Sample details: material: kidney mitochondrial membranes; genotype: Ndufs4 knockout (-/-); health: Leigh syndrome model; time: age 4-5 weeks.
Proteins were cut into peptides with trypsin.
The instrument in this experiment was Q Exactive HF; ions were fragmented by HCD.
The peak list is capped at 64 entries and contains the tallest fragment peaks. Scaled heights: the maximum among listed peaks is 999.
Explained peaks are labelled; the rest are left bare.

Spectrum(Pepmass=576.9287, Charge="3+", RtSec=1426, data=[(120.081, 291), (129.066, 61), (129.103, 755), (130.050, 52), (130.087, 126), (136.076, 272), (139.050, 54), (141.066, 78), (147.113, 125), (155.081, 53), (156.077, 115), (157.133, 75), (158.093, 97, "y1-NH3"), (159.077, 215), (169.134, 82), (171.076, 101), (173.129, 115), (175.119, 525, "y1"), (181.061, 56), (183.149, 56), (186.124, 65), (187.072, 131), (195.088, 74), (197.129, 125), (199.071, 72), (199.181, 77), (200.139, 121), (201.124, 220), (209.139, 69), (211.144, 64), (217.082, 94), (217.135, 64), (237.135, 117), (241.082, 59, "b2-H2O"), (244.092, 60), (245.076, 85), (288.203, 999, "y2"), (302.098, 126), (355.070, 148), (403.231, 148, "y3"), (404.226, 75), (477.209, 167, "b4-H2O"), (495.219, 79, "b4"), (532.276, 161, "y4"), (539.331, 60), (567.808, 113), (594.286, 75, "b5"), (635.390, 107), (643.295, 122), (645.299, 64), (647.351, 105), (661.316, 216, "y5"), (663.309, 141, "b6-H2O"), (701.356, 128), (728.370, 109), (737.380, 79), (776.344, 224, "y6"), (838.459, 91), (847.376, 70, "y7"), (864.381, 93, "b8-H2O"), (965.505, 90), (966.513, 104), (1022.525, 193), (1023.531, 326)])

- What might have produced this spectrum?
  EEVHVSSNADEEDIR
Match confidence: almost certain, 99%
Close rivals: nothing close

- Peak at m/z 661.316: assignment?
  The ion y5 gives the peak at m/z 661.316; it corresponds to the last 5 residues (EEDIR), charge 1+.

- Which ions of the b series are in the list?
  b4 and b5.

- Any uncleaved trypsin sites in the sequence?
  It has none.

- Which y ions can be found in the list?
  y1, y2, y3, y4, y5, y6 and y7.